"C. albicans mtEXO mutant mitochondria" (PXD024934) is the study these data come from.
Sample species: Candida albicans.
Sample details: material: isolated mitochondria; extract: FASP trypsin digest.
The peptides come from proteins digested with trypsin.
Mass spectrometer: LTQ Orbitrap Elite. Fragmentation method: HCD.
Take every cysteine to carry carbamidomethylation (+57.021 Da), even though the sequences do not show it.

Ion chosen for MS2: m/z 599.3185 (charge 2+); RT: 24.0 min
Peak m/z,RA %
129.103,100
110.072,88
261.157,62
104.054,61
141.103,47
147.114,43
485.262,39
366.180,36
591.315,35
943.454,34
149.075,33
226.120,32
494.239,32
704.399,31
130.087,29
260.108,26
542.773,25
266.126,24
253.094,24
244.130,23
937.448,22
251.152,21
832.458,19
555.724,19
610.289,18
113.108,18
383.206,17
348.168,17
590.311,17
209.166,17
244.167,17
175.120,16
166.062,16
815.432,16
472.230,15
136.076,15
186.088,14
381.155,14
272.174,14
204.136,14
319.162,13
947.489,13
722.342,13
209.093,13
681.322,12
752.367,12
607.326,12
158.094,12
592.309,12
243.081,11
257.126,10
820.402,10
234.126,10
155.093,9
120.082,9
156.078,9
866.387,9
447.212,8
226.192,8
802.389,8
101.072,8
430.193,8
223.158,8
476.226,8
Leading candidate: IDHQLGSSVNK - near certain
PTMs: none
Molecular formula: C50H84N16O18
Precursor mass error: +6.3 ppm
Taxon: Candida albicans
Peaks accounted for:
| m/z | ion |
|---|---|
| 101.072 | Imm-Q |
| 110.072 | Imm-H |
| 129.103 | y1-H2O |
| 130.087 | y1-NH3 |
| 147.114 | y1 |
| 244.130 | y2-NH3 |
| 261.157 | y2 |
| 348.168 | b3-H2O |
| 366.180 | b3 |
| 381.155 | int DHQ |
| 476.226 | b4-H2O |
| 485.262 | y9++ |
| 494.239 | b4 |
| 542.773 | y10++ |
| 590.311 | prec-H2O++ |
| 591.315 | y6 |
| 607.326 | b5 |
| 704.399 | y7 |
| 815.432 | y8-NH3 |
| 820.402 | b8-H2O |
| 832.458 | y8 |
Another precursor seems to contribute: MQANAAYQDGK/2 at m/z 598.77, with y2 204.136, b2 260.108, y3 319.162, y5 610.289, y6 681.322, y7 752.367, y9 937.448